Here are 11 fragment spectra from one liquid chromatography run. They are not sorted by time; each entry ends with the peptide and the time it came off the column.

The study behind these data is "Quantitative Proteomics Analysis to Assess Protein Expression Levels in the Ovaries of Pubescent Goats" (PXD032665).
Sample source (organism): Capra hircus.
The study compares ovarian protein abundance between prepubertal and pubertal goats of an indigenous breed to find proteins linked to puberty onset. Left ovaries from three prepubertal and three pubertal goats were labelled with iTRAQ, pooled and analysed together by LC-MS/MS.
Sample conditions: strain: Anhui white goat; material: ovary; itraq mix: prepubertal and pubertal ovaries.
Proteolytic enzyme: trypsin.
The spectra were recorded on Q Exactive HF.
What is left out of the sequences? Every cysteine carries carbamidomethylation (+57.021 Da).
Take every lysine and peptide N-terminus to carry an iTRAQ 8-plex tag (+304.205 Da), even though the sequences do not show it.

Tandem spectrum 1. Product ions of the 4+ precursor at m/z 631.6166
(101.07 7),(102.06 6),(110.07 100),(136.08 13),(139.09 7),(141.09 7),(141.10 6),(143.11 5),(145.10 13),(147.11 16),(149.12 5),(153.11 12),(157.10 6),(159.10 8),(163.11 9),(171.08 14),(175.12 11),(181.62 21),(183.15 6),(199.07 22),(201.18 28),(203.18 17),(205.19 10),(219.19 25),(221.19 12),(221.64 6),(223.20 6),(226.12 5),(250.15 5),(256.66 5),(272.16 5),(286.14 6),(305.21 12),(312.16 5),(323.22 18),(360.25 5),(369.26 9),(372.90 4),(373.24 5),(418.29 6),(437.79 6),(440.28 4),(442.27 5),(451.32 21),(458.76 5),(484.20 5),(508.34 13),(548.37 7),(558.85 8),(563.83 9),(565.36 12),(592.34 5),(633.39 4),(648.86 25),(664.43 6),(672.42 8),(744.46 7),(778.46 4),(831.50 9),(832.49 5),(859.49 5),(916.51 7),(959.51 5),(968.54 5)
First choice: KHLEINPDHSIIETLR
Confidence: 99%
Matched peaks:
y1: 175.12
y6: 744.46
y7: 831.50
y8: 968.54
b1^2: 369.26
b2^2: 437.79
b4^2: 558.85
b4^3: 372.90
b6^2: 672.42
b8^2: 778.46
Imm-E: 102.06
Imm-H: 110.07
whole tag: 305.21
b4^3+i: 373.24
Retention time: 38.4 min

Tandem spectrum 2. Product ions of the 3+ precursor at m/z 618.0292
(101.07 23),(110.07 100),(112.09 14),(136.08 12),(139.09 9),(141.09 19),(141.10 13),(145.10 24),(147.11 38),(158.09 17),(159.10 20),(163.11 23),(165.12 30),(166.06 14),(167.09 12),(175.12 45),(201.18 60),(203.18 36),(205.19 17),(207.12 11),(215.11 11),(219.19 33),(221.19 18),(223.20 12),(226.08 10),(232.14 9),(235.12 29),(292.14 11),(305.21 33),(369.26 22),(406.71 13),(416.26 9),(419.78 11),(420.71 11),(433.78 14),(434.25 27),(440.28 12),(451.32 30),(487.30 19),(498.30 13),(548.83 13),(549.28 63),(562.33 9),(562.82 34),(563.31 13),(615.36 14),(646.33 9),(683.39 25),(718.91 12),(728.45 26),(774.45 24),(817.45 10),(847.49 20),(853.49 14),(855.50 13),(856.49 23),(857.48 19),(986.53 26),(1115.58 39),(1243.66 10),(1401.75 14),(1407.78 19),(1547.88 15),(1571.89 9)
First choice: KEEELQAALGR
Confidence: 99%
Matched peaks:
y1: 175.12
y2: 232.14
y4: 416.26
y5: 487.30
y6: 615.36
y7: 728.45
y8: 857.48
y9: 986.53
y10: 1115.58
b1^2: 369.26
b2^2: 433.78
b3^2: 498.30
b4^2: 562.82
b6^2: 683.39
b7^2: 718.91
y1-17: 158.09
y2-17: 215.11
y10-18^2: 549.28
Imm-Q: 101.07
Imm-R-17: 112.09
Retention time: 36.0 min

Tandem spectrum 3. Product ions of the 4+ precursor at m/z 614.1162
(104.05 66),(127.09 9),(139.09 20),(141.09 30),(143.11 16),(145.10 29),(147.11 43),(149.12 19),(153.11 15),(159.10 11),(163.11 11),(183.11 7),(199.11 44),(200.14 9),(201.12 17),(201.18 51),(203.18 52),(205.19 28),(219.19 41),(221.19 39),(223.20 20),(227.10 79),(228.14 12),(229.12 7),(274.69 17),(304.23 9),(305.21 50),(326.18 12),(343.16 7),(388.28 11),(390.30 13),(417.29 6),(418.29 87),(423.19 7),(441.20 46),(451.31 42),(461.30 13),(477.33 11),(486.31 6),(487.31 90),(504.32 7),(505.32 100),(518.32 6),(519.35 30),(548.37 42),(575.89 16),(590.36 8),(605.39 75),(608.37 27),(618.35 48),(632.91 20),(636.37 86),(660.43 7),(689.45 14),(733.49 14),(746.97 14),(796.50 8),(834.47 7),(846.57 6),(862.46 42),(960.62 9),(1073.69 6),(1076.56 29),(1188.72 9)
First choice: ISMPEVDLNLKGPK
Confidence: 99%
Matched peaks:
y1: 451.31
y2: 548.37
y2^2: 274.69
y3: 605.39
y4^2: 519.35
y5^2: 575.89
y6^2: 632.91
y7^2: 689.45
y8^2: 746.97
y9^2: 796.50
b1: 418.29
b2: 505.32
b3: 636.37
b5: 862.46
b7: 1076.56
b2-18: 487.31
b3-18: 618.35
a1: 390.30
a2: 477.33
a3: 608.37
a5: 834.47
int PE-28: 199.11
int EV-28: 201.12
int PE: 227.10
int EV: 229.12
int DLN: 343.16
int PEVD: 441.20
int NLK: 660.43
Imm-M: 104.05
Retention time: 46.3 min

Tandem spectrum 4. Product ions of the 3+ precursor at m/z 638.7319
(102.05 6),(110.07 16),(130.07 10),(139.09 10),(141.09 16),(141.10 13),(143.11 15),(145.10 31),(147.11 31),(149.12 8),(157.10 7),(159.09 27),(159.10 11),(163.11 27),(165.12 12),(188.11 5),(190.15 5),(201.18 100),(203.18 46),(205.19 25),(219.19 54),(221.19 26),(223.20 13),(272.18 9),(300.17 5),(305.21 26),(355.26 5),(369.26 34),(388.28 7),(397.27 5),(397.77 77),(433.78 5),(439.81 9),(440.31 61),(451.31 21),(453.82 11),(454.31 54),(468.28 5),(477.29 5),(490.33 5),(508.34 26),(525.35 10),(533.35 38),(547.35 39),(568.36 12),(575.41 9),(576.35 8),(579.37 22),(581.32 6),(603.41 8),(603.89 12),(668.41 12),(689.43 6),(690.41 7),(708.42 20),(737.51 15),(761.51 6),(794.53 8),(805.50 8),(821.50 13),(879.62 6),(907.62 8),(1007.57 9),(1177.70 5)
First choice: KGIWLEAGK
Confidence: 99%
Matched peaks:
y1: 451.31
y2: 508.34
y3: 579.37
y4: 708.42
y5: 821.50
y6: 1007.57
y8: 1177.70
b1: 737.51
b1^2: 369.26
b2: 794.53
b2^2: 397.77
b3: 907.62
b3^2: 454.31
b4^2: 547.35
b5^2: 603.89
b6^2: 668.41
y2-18: 490.33
y4-18: 690.41
a3: 879.62
Imm-E: 102.05
Imm-W: 159.09
whole tag: 305.21
Retention time: 37.9 min

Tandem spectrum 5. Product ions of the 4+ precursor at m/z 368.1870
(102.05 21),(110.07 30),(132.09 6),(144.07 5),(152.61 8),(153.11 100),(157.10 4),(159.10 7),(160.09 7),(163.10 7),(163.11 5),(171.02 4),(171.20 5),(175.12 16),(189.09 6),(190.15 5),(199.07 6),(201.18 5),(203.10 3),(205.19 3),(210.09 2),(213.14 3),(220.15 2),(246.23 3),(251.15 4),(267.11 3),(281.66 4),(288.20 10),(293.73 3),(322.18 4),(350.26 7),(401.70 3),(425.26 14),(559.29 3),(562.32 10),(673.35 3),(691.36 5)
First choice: EDTEEHHLR
Confidence: 99%
Matched peaks:
y1: 175.12
y2: 288.20
y3: 425.26
y3^2: 213.14
y4: 562.32
y4^2: 281.66
y5: 691.36
y5-18: 673.35
y6-18^2: 401.70
Imm-E: 102.05
Imm-H: 110.07
Retention time: 16.4 min

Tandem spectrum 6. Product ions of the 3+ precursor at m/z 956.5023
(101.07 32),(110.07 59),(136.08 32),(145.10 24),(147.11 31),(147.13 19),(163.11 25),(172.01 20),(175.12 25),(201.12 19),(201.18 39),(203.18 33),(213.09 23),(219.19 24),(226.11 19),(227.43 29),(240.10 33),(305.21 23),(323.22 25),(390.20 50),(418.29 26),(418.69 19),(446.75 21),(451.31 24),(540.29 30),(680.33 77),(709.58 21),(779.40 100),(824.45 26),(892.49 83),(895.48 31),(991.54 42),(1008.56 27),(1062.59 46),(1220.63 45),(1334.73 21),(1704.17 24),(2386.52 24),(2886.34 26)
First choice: TCNVLVALEQQSPDIAQGVHLDR
Confidence: 99%
Matched peaks:
y1: 175.12
y4: 540.29
y7: 824.45
y8: 895.48
y9: 1008.56
y11: 1220.63
b3: 680.33
b4: 779.40
b5: 892.49
b6: 991.54
b7: 1062.59
int PD: 213.09
Imm-Q: 101.07
Imm-H: 110.07
whole tag: 305.21
Retention time: 53.8 min

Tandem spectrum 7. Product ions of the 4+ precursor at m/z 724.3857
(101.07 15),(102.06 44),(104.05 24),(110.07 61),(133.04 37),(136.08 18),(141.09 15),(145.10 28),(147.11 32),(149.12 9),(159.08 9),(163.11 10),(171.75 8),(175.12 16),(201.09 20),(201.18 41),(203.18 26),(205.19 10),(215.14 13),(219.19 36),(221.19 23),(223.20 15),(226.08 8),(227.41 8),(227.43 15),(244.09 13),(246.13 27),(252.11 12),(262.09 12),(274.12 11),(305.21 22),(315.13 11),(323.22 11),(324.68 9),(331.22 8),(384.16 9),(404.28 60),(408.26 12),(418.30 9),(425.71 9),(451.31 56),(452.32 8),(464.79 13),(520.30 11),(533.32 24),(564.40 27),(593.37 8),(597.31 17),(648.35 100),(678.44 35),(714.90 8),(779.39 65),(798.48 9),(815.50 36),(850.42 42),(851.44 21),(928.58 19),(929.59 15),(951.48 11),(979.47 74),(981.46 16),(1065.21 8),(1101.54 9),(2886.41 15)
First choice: VEDMAELTCLNEASVLHNLK
Confidence: 99%
Matched peaks:
y1: 451.31
y2: 564.40
y3: 678.44
y4: 815.50
y4^2: 408.26
y5: 928.58
y5^2: 464.79
y8^2: 593.37
y10^2: 714.90
b1: 404.28
b2: 533.32
b3: 648.35
b4: 779.39
b5: 850.42
b6: 979.47
y4-17: 798.48
a6: 951.48
int AS: 159.08
int AE: 201.09
int LT: 215.14
int HN: 252.11
int CL: 274.12
Imm-E: 102.06
Imm-M: 104.05
Imm-H: 110.07
Imm-C(cam): 133.04
Retention time: 56.3 min

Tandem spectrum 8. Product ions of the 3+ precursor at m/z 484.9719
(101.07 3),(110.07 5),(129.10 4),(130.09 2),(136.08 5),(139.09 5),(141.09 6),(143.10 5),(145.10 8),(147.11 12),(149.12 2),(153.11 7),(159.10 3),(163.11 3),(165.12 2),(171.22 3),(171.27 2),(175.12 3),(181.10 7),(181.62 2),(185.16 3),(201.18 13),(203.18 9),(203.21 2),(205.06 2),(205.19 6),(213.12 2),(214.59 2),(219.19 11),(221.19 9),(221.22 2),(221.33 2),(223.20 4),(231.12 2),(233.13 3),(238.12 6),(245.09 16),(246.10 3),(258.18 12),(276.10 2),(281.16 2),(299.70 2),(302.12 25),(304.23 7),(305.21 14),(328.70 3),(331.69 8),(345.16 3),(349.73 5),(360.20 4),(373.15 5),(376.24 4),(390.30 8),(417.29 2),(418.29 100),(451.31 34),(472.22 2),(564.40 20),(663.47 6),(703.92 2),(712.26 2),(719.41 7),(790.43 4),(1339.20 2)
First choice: LPM(ox)GAVIK
Confidence: 99%
Matched peaks:
y1: 451.31
y2: 564.40
y3: 663.47
b1: 418.29
b4: 719.41
b5: 790.43
a1: 390.30
int PM(ox)G: 302.12
Retention time: 37.6 min

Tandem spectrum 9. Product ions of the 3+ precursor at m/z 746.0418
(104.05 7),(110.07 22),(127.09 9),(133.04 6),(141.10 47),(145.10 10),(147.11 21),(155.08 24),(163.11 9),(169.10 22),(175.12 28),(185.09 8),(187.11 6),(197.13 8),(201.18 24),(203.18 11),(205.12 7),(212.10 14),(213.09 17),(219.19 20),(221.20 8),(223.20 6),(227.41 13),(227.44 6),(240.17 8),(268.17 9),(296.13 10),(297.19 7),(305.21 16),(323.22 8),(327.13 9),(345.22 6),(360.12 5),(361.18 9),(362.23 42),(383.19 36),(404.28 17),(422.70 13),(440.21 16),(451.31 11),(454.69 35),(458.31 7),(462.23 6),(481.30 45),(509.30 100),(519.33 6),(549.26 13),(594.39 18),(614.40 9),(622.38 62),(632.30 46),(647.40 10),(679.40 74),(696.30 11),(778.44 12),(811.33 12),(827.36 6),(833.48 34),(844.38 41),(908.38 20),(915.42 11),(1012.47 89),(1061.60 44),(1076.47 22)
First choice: GFIGPGIDVPAPDM(ox)STGER
Confidence: 99%
Matched peaks:
y1: 175.12
y3: 361.18
y4: 462.23
y5: 549.26
y6: 696.30
y7: 811.33
y8: 908.38
y8^2: 454.69
y10: 1076.47
b1: 362.23
b2: 509.30
b3: 622.38
b4: 679.40
b6: 833.48
b8: 1061.60
y6-64: 632.30
y8-64: 844.38
y8-64^2: 422.70
y9-64: 915.42
y10-64: 1012.47
a2: 481.30
a3: 594.39
int GP-28: 127.09
int PA-28: 141.10
int GP: 155.08
int PA: 169.10
int PD-28: 185.09
int VP: 197.13
int GPG: 212.10
int PD: 213.09
int IGP: 268.17
int PDM(ox): 360.12
int PGID: 383.19
Imm-M: 104.05
Likely interfering peptide: VVSGMVNCNDDQGVLLGR (3+), giving y3 345.22, y4 458.31, y6 614.40, b4 647.40, b5 778.44
Retention time: 46.0 min

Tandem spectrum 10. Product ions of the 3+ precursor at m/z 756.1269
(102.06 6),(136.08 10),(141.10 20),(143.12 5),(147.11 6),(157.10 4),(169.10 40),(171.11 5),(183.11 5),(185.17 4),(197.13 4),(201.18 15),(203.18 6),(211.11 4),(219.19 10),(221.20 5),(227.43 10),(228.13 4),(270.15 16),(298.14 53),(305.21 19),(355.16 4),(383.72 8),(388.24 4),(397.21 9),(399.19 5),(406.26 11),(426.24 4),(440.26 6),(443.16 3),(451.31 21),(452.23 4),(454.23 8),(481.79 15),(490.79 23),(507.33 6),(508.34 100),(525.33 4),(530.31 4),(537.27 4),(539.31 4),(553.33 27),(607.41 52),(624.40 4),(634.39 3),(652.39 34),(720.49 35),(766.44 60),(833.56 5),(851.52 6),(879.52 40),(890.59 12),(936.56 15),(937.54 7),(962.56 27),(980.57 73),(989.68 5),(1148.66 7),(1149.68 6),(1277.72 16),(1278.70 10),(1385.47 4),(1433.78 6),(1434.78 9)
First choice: TFVNITPAEVGILVGK
Confidence: 99%
Matched peaks:
y1: 451.31
y2: 508.34
y3: 607.41
y4: 720.49
y5: 833.56
y6: 890.59
y7: 989.68
b1: 406.26
b2: 553.33
b3: 652.39
b4: 766.44
b5: 879.52
b6: 980.57
b8: 1148.66
b9: 1277.72
b11: 1433.78
b3-18: 634.39
b6-18: 962.56
a2: 525.33
a3: 624.40
int PA-28: 141.10
int GI-28: 143.12
int VG: 157.10
int PA: 169.10
int GI: 171.11
int NI: 228.13
int TPA: 270.15
int PAE: 298.14
int PAEV: 397.21
int TPAE: 399.19
int PAEVG: 454.23
Imm-E: 102.06
whole tag: 305.21
b11+i: 1434.78
Retention time: 56.8 min

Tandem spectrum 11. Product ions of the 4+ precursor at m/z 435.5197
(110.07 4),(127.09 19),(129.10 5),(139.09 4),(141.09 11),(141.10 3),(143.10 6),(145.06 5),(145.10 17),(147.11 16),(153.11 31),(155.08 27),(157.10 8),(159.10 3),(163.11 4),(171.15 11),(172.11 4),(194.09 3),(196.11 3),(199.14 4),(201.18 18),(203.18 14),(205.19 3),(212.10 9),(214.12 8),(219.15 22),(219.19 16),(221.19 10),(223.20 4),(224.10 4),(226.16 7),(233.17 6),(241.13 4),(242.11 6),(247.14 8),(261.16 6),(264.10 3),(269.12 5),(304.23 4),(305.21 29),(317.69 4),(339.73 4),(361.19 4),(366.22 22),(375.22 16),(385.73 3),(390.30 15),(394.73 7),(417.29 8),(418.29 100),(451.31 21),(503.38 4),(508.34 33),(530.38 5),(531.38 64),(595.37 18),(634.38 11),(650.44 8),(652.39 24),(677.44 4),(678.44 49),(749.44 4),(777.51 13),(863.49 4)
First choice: IIFVVGGPGSGK
Confidence: 99%
Matched peaks:
y1: 451.31
y1^2: 226.16
y2: 508.34
y3: 595.37
y4: 652.39
y5: 749.44
y5^2: 375.22
y7: 863.49
b1: 418.29
b2: 531.38
b3: 678.44
b4: 777.51
y4-18: 634.38
y4-18^2: 317.69
y5-18^2: 366.22
y6-18^2: 394.73
a1: 390.30
a2: 503.38
a3: 650.44
int GP-28: 127.09
int VG-28: 129.10
int GS: 145.06
int GP: 155.08
int VG: 157.10
int VV-28: 171.15
int VV: 199.14
int GGP: 212.10
int VGG: 214.12
int IF: 261.16
whole tag: 305.21
Retention time: 50.5 min